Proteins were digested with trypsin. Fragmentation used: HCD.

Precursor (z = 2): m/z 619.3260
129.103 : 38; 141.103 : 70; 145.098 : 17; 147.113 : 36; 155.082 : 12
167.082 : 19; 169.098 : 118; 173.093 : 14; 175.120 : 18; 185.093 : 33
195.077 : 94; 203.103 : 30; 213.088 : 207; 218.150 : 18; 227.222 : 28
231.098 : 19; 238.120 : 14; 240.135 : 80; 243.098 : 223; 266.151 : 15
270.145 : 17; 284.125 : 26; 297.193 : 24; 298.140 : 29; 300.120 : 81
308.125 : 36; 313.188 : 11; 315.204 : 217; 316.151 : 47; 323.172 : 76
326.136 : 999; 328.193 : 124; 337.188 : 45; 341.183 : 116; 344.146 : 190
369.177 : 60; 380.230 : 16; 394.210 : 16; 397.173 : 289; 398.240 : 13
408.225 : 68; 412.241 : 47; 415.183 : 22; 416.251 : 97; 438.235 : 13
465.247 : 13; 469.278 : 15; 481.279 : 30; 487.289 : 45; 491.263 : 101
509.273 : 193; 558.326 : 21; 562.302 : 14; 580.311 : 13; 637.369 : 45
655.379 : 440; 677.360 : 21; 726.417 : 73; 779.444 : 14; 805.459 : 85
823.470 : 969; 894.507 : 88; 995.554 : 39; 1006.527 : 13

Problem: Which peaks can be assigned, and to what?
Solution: y1 +K 147.113, y2 +A 218.150, y3 +P 315.204, y4 +T 416.251, y5 +A 487.289, y6 +A 558.326, y7 +P 655.379, y7^2 328.193, y8 +A 726.417, y9 +P 823.470, y9^2 412.241, y10 +A 894.507, y11 +T 995.554, b2 +(ac)-AE 243.098, b3 +T 344.146, b4 +A 415.183, y1-18 129.103, y3-18 297.193, y4-18 398.240, y5-18 469.278, y7-18 637.369, y9-18 805.459, b3-18 326.136, b4-18 397.173, a3 316.151, int AP-28 141.103, int TA-28 145.098, int TA-18 155.082, int AP 169.098, int TA 173.093, int ET-28 203.103, int ET-18 213.088, int ET 231.098, int APA 240.135, int PAP 266.151, int TAP 270.145, int APAP 337.188, int TAPA 341.183, int PAPAA 408.225, int PAATP 438.235, int PAPAAT 509.273

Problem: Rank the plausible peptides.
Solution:
  (ac)-AETAPAPAATPAK	almost certain, 99%

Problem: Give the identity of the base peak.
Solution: Identity of m/z 326.136: b3-18 - the first 3 residues (AET), charge 1+ after loss of water.